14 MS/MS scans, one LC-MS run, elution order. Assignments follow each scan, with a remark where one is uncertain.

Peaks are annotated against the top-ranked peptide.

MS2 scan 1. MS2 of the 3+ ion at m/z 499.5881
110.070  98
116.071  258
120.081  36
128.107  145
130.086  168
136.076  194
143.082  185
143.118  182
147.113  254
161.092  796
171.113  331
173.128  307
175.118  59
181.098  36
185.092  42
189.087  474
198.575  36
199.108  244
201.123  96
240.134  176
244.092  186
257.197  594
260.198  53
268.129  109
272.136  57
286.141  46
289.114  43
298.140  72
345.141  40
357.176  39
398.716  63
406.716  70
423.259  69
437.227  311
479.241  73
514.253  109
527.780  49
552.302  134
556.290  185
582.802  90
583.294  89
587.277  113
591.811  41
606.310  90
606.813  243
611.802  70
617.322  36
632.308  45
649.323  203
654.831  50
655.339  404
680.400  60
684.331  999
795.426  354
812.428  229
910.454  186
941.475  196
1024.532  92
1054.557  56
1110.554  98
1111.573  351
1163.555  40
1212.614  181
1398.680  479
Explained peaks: y1 +K at 147.11, y2 +L at 260.20, y3 +Y at 423.26, y4 +E at 552.30, y5 +K at 680.40, y6 +D at 795.43, y7 +D at 910.45, y9 +SI at 1110.55, y10^2 +T at 606.31, y11^2 +P at 654.83, b2 +TS at 189.09, b3 +P at 286.14, y1-17 at 130.09, b3-18 at 268.13, b7-18 at 684.33, a2 at 161.09, internal-PTSID at 514.25, imm Y at 136.08
Peptide candidates: {"TSPTSIDDKEYLK": 0.99}
Mods: none
Taxon: Sordaria macrospora
Cleavage: one end was not made by the enzyme
Order not fixed by the main ion series: T1-S2, S5-I6

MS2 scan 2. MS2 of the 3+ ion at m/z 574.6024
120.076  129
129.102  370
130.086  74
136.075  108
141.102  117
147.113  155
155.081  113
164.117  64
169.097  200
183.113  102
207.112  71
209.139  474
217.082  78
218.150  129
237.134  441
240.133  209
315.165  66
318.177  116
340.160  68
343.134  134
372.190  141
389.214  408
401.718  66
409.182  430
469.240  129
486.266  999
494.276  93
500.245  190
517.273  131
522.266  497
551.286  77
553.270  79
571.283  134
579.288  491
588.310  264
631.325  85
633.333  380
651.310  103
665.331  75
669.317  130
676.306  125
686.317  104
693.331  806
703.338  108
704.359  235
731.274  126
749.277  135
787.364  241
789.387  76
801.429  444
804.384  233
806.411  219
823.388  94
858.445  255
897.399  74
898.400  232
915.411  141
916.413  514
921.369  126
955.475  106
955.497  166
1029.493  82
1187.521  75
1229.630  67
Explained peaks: y1 +K at 147.11, y3 +GN at 318.18, y4 +A at 389.21, y5 +P at 486.27, y6 +F at 633.33, y8 +PA at 801.43, y9 +G at 858.45, y10 +P at 955.50, b3 +GKE at 315.17, b9 at 921.37, y1-18 at 129.10, y1-17 at 130.09, y4-17 at 372.19, y5-17 at 469.24, b2-17 at 169.10, b7-98 at 669.32, b9-98 at 823.39, internal-PAGN at 340.16
Peptide candidates: {"GKES(ph)PSTPGPAFPAGNK": 0.80, "GKESPS(ph)TPGPAFPAGNK": 0.10}
Taxon: Sordaria macrospora

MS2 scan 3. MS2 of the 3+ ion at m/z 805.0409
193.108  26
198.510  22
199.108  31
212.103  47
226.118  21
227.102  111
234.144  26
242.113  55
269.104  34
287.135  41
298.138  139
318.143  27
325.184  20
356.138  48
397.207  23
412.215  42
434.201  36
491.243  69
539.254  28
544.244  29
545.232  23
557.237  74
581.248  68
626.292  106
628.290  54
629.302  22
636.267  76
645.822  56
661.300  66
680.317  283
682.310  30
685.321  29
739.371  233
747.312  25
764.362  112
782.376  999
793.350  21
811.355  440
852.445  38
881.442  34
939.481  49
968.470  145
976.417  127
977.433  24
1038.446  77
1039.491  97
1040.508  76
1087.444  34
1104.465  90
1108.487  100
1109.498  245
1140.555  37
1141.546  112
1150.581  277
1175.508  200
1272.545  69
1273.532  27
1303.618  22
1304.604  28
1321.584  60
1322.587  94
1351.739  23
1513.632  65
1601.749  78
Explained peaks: y5 at 491.24, y7 +GH at 685.32, y8 +P at 782.38, y9 +V at 881.44, y10 +S at 968.47, y12 +TA at 1140.56, y13 +Y at 1303.62, b2 +HM at 269.10, b3 +S at 356.14, b4^2 +P at 227.10, b5 +Q at 581.25, b6 +V at 680.32, b7 +M at 811.36, b10 +PEA at 1108.49, y8-18 at 764.36, b7-18 at 793.35, b14-17 at 1513.63, internal-PQ at 226.12, internal-PEA at 298.14, internal-PQV at 325.18, internal-SPQV at 412.22, b10 13C at 1109.50
Peptide candidates: {"HMSPQVMPEAYTASVPGHSGAEK with an M+2 precursor": 0.90}
Mods: none
Taxon: Sordaria macrospora
Order not fixed by the main ion series: H1-M2, P8-A10, T12-A13, G17-H18, S19-K23

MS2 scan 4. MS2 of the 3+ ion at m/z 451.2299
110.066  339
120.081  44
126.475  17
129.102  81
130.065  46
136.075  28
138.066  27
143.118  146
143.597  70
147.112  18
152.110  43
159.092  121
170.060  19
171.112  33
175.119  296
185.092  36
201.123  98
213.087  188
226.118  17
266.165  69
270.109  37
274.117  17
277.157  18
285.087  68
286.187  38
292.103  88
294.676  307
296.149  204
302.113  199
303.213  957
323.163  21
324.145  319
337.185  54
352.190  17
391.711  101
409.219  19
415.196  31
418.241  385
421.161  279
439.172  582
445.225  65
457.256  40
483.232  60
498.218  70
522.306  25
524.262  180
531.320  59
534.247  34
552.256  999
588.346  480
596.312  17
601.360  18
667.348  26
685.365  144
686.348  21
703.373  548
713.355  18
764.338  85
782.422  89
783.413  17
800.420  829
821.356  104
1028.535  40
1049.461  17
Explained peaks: y1 +R at 175.12, y2 +K at 303.21, y2^2 at 152.11, y3 +D at 418.24, y4 +L at 531.32, y4^2 at 266.17, y5 +G at 588.35, y5^2 at 294.68, y6 +D at 703.37, y6^2 at 352.19, y7 +P at 800.42, y8^2 +L at 457.26, y9 +D at 1028.54, b2 +HW at 324.15, b3 +D at 439.17, b4 +L at 552.26, b6 +PD at 764.34, b7 +G at 821.36, b9 +LD at 1049.46, y2-17 at 286.19, y2-17^2 at 143.60, y6-18 at 685.37, y6-17 at 686.35, y7-18 at 782.42, y7-18^2 at 391.71, b3-18 at 421.16, b4-18 at 534.25, a2 at 296.15, a4 at 524.26, parent-18^3 at 445.23, internal-GL-28 at 143.12, internal-GL at 171.11, internal-PD-28 at 185.09, internal-PD at 213.09, internal-PDG at 270.11, internal-WD-28 at 274.12, internal-WD at 302.11, internal-WDL at 415.20, internal-PDGLD at 498.22, imm W at 159.09
Peptide candidates: {"HWDLPDGLDKR": 0.99}
Mods: none
Taxon: Sordaria macrospora
Cleavage: one end was not made by the enzyme
Order not fixed by the main ion series: H1-W2

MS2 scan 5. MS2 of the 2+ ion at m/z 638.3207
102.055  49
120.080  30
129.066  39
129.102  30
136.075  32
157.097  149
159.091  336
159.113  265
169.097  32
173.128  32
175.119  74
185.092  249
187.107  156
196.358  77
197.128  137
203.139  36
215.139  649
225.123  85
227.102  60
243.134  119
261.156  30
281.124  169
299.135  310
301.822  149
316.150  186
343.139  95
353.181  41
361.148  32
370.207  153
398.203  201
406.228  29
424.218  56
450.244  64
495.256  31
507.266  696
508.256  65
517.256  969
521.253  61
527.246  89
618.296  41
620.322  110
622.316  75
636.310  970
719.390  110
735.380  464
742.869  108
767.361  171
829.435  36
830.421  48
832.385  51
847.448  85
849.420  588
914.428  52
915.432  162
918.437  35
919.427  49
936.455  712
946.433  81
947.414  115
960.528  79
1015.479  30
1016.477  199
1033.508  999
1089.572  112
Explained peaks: y1 +R at 175.12, y4 +GAF at 450.24, y5 +G at 507.27, y6 +E at 636.31, y7 +V at 735.38, y8 +N at 849.42, y9 +S at 936.46, y10 +P at 1033.51, y10^2 at 517.26, b2 +EL at 243.13, y6-18 at 618.30, y9-18 at 918.44, y9-17 at 919.43, y10-17 at 1016.48, y10-18^2 at 508.26, b2-18 at 225.12, b6-18 at 622.32, a1 at 102.06, a2 at 215.14, internal-GA at 129.07, internal-PS-28 at 157.10, internal-PS at 185.09, internal-PSN-18 at 281.12, internal-PSN at 299.14, internal-PSNV at 398.20, internal-PSNVE at 527.25, imm F at 120.08
Peptide candidates: {"ELPSNVEGGAFR": 0.99}
Mods: none
Taxon: Sordaria macrospora
Cleavage: one end was not made by the enzyme
Order not fixed by the main ion series: E1-L2, G9-F11

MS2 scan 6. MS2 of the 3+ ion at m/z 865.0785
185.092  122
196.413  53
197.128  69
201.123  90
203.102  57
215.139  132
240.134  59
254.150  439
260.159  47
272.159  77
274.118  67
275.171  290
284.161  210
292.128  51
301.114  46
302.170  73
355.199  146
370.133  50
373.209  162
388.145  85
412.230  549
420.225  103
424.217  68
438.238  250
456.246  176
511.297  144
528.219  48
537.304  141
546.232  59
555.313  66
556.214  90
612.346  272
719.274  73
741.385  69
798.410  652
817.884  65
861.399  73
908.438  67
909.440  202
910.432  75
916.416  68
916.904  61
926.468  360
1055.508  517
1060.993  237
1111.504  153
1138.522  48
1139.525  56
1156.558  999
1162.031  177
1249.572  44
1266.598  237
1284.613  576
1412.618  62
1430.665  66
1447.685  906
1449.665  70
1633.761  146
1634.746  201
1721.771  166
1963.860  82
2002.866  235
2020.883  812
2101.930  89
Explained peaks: y3 +GAK at 275.17, y4 +H at 412.23, y5 +V at 511.30, y6 +T at 612.35, y7 +E at 741.39, y8 +G at 798.41, y9 +Q at 926.47, y10 +E at 1055.51, y11 +T at 1156.56, y12 +Q at 1284.61, y13 +Y at 1447.69, y14 +W at 1633.76, y17 +DQS at 1963.86, y18 +G at 2020.88, b3 +ASI at 272.16, b4 +T at 373.21, y2-17 at 201.12, y9-17 at 909.44, y11-17 at 1139.53, y12-18 at 1266.60, y13-17 at 1430.67, y16-17^2 at 916.42, y18-18 at 2002.87, b3-18 at 254.15, b4-18 at 355.20, b5-18 at 456.25, b6-18 at 555.31, internal-TT-18 at 185.09, internal-IT-18 at 197.13, internal-TT at 203.10, internal-IT at 215.14, internal-SW at 274.12, internal-SIT-18 at 284.16, internal-YQ at 292.13, internal-GDQ at 301.11, internal-SIT at 302.17, internal-GDQS at 388.15
Peptide candidates: {"ASITTVGDQSWYQTEQGETVHGAK": 0.99}
Mods: none
Taxon: Sordaria macrospora
Cleavage: one end was not made by the enzyme
Order not fixed by the main ion series: A1-I3, T5-V6, D8-S10, G22-K24

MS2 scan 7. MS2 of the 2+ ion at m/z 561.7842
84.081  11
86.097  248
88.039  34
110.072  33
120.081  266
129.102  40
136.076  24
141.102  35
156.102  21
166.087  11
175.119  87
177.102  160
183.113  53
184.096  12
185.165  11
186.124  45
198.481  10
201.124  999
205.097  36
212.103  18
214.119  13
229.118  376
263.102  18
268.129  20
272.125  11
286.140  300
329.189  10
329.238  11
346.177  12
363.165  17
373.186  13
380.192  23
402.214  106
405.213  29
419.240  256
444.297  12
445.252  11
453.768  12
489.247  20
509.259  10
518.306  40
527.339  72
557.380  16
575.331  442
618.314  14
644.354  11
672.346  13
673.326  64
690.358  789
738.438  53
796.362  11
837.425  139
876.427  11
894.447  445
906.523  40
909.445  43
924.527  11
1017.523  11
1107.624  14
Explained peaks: y1 +R at 175.12, y3 +PF at 419.24, y4 +V at 518.31, y5 +G at 575.33, y6 +N(deam) at 690.36, y7 +F at 837.43, y8 +G at 894.45, b2 +DL at 229.12, b3 +G at 286.14, y3-17 at 402.21, y6-17 at 673.33, b3-18 at 268.13, a1 at 88.04, a2 at 201.12, internal-GF-28 at 177.10, internal-GF at 205.10, internal-FN(deam) at 263.10, internal-N(deam)GV at 272.13, imm L/I at 86.10, imm F at 120.08
Peptide candidates: {"DLGFN(deam)GVPFR": 0.99}
Mods: deamidation on N5
Taxon: Sordaria macrospora
Order not fixed by the main ion series: D1-L2, P8-F9

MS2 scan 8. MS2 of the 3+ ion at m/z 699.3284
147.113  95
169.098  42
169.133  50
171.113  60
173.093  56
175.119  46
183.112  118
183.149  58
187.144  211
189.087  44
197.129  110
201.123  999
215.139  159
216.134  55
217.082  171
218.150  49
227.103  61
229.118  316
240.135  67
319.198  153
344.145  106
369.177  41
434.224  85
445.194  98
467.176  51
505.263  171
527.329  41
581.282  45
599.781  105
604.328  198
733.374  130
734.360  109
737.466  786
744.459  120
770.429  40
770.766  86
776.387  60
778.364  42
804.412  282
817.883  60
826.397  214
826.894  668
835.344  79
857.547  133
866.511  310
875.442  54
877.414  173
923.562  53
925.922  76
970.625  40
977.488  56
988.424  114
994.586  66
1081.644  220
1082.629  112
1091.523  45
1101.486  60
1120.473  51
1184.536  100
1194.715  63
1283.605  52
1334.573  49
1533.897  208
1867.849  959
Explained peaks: y1 +K at 147.11, y2 +A at 218.15, y3 +T at 319.20, y4 +D at 434.22, y5 +A at 505.26, y6 +V at 604.33, y7 +E at 733.37, y8 +A at 804.41, y9 +A at 875.44, y12 +AD(na)T at 1184.54, y13 +V at 1283.61, y17^2 at 826.40, y19 +DT at 1867.85, b2 +DL at 229.12, b3 +D at 344.15, b4 +T at 445.19, b11 at 1120.47, y17-17^2 at 817.88, y19-17^2 at 925.92, a2 at 201.12, internal-PA at 169.10, internal-VA at 171.11, internal-TA at 173.09, internal-DT-28 at 189.09, internal-DT at 217.08, internal-PAA at 240.14, internal-PAAE at 369.18
Peptide candidates: {"DLDTPAAEVADTAAEVADTAK with a sodium ion in place of a proton (+21.982 Da) (unlocalised)": 0.90}
Taxon: Sordaria macrospora

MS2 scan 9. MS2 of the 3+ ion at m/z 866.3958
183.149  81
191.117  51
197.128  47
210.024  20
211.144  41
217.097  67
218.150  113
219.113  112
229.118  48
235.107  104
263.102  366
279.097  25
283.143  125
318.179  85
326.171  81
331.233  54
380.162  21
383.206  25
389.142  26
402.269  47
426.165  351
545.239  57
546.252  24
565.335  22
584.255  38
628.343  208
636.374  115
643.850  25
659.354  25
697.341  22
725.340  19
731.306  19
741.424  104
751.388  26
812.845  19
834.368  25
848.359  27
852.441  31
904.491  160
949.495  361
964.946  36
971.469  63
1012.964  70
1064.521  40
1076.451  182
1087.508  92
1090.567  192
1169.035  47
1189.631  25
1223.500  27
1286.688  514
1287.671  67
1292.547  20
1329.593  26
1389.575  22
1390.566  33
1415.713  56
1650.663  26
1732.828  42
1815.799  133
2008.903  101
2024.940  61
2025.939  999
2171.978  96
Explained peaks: y2 +AK at 218.15, y3 +L at 331.23, y4 +A at 402.27, y5 +Y at 565.34, y6 +A at 636.37, y7 +D at 751.39, y8 +T at 852.44, y9 +P at 949.50, y10 +D at 1064.52, y18 at 2024.94, y18^2 at 1012.96, y19 +F at 2171.98, b2 +FD at 263.10, b3 +Y at 426.17, a2 at 235.11, internal-PID at 326.17
Peptide candidates: {"FDYFPIDEEINQDPTDAYALAK with a sodium ion in place of a proton (+21.982 Da); the site is not settled": 0.90}
Taxon: Sordaria macrospora

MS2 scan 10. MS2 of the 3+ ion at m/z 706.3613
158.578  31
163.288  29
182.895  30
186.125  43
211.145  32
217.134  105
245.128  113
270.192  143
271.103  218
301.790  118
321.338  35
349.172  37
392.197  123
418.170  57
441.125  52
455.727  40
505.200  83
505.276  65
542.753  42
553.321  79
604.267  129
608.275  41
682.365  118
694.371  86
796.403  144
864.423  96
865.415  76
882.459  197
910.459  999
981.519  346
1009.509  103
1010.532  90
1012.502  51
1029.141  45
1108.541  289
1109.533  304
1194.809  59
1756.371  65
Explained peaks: y2 +HD at 271.10, y3 +F at 418.17, y4 +S at 505.20, y5 +V at 604.27, y7 +FL at 864.42, y9 +PF at 1108.54, b2 +RI at 270.19, b4 +PW at 553.32, b5 +E at 682.37, b6 +N at 796.40, b7 +N at 910.46, b7^2 at 455.73, b8 +V at 1009.51, a7 at 882.46, a8 at 981.52, internal-IP at 211.15, internal-PF-28 at 217.13, internal-PF at 245.13, internal-PFF at 392.20, internal-PFFL at 505.28
Peptide candidates: {"RIPWENNVPFFLVSFHD": 0.99}
Mods: none
Taxon: Sordaria macrospora
Cleavage: one end was not made by the enzyme
Order not fixed by the main ion series: R1-I2, P3-W4, P9-F10, F11-L12, H16-D17

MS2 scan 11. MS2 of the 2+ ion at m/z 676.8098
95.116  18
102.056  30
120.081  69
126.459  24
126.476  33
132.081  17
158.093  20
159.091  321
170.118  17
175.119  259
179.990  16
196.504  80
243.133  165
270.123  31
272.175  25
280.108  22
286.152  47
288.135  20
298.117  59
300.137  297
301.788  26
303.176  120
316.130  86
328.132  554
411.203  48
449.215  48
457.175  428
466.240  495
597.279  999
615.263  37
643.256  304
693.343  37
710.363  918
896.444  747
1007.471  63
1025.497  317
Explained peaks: y1 +R at 175.12, y2 +Q at 303.18, y3 +Y at 466.24, y4 +M at 597.28, y5 +L at 710.36, y6 +W at 896.44, y7 +E at 1025.50, b3 +C(pyrocam)AI at 328.13, b4 +E at 457.18, b5 +W at 643.26, y1-17 at 158.09, y2-17 at 286.15, y3-17 at 449.22, y5-17 at 693.34, y7-18 at 1007.47, a3 at 300.14, a5 at 615.26, internal-IE at 243.13, internal-EW-28 at 288.14, internal-EW-18 at 298.12, internal-EW at 316.13, imm E at 102.06, imm W at 159.09
Peptide candidates: {"C(pyrocam)AIEWLMYQR": 0.70, "anything else": 0.30}

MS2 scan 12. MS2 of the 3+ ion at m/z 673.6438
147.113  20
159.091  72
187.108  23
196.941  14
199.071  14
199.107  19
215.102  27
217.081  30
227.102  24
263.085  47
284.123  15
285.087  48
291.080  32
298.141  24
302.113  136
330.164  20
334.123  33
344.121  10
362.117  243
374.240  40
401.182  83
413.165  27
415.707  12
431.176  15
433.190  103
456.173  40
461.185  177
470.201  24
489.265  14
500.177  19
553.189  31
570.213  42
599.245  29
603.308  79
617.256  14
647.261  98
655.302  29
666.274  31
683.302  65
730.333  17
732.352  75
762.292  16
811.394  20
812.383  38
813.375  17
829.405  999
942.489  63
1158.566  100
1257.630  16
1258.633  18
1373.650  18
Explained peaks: y1 +K at 147.11, y3 +NL at 374.24, y4 +D at 489.27, y5 +N at 603.31, y6 +E at 732.35, y7 +P at 829.41, y8 +I at 942.49, y10 +SE at 1158.57, y11 +V at 1257.63, b2 +C(pyrocam)F at 291.08, b3 +A at 362.12, b4 +V at 461.19, b5 +W at 647.26, b6 +D at 762.29, y7-18 at 811.39, y7-17 at 812.38, a2 at 263.09, a3 at 334.12, a4 at 433.19, internal-VS at 187.11, internal-SE-18 at 199.07, internal-PE-28 at 199.11, internal-DV at 215.10, internal-SE at 217.08, internal-PE at 227.10, internal-WD at 302.11, internal-SEI at 330.16, internal-NDN at 344.12, internal-VWD at 401.18, internal-DVSE at 431.18, internal-PEND at 456.17, internal-PENDN at 570.21, internal-PENDNL at 683.30, imm W at 159.09, y11 13C at 1258.63
Peptide candidates: {"C(pyrocam)FAVWDVSEIPENDNLK": 0.75, "anything else": 0.25}

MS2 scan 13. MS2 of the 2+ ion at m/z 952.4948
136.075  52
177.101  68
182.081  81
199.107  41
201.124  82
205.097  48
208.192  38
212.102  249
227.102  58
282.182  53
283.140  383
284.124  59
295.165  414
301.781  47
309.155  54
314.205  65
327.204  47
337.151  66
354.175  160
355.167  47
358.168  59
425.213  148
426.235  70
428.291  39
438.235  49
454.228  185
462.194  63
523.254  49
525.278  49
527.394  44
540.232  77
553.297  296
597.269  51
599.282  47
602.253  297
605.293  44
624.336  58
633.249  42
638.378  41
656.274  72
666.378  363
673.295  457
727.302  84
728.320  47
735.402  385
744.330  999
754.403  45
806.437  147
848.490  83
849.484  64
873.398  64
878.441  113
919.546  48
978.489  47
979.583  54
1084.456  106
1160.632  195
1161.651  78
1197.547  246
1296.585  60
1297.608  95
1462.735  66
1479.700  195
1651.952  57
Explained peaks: y1 +Y at 182.08, y2 +L at 295.17, b2 +GF at 205.10, b6 at 602.25, b7 +A at 673.30, b8 +A at 744.33, b12 at 1084.46, b13 +L at 1197.55, b7-17 at 656.27, b8-17 at 727.30, b16-17 at 1479.70, a2 at 177.10, internal-PNA at 283.14, internal-PEG at 284.12, internal-LSI at 314.21, internal-GGLV at 327.20, internal-PNAA at 354.18, internal-PNAAA at 425.21, internal-PEGGL at 454.23, internal-PEGGLV at 553.30, imm Y at 136.08
Peptide candidates: {"GFDPNAAAPEGGLVLSILY": 0.90}
Mods: none
Taxon: Sordaria macrospora
Cleavage: one end was not made by the enzyme
Order not fixed by the main ion series: G1-F2, D3-A6, P9-G12, V14-I17

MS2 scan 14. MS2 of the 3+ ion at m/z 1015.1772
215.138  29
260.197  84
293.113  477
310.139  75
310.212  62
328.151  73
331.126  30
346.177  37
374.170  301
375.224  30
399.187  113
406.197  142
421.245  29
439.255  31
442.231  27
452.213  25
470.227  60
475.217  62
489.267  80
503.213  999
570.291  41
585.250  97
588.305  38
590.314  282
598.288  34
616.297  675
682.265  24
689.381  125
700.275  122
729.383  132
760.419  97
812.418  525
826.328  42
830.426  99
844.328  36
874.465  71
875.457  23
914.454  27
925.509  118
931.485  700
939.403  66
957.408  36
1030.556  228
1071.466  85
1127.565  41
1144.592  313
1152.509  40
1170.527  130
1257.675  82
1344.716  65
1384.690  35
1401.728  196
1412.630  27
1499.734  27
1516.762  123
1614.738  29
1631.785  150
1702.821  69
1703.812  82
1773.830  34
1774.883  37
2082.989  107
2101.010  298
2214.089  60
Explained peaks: y2 +LK at 260.20, y3 +D at 375.22, y4 +N at 489.27, y5 +T at 590.31, y6 +V at 689.38, y7 +A at 760.42, y8 +N at 874.47, y9 +G at 931.49, y10 +V at 1030.56, y11 +N at 1144.59, y12 +L at 1257.68, y13 +S at 1344.72, y14 +G at 1401.73, y15 +D at 1516.76, y16 +D at 1631.79, y17 +A at 1702.82, y21 at 2101.01, y22 +I at 2214.09, b3 +(pyro)-EVY at 374.17, b4 +E at 503.21, b5 +L at 616.30, b6 +L at 729.38, b7 +T at 830.43, y9-17 at 914.45, y11-17 at 1127.57, y15-17 at 1499.73, y21-18 at 2082.99, b5-18 at 598.29, b7-18 at 812.42, b8-18 at 925.51, a3 at 346.18, a4 at 475.22, a5 at 588.31, internal-LT at 215.14, internal-YE at 293.11, internal-PTE-18 at 310.14, internal-PTE at 328.15, internal-TND at 331.13, internal-PTEA at 399.19, internal-YEL at 406.20, internal-PTEAA at 470.23, internal-PTEAAD at 585.25, y17 13C at 1703.81
Peptide candidates: {"(pyro)-EVYELLTIPTEAADDGSLNVGNAVTNDLK": 0.75, "anything else": 0.25}

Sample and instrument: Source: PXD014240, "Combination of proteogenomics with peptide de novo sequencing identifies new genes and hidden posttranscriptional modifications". Sample origin: Sordaria macrospora. Mycelium ground in liquid nitrogen, buffer extraction, ethanol precipitation, trypsin or GluC digestion; fractionated peptides on Ultimate 3000 nanoLC with Q Exactive HF, or unfractionated on Orbitrap Fusion Lumos for label-free quantification and PRM; PEAKS searches. Sample details: strain: R19027 (wild type); genotype: wild type; genome: PRJNA391581; material: mycelium; time: 7 days; medium: BMM liquid medium; method: trypsin digestion, pH 8. Peptides were generated by digestion with trypsin.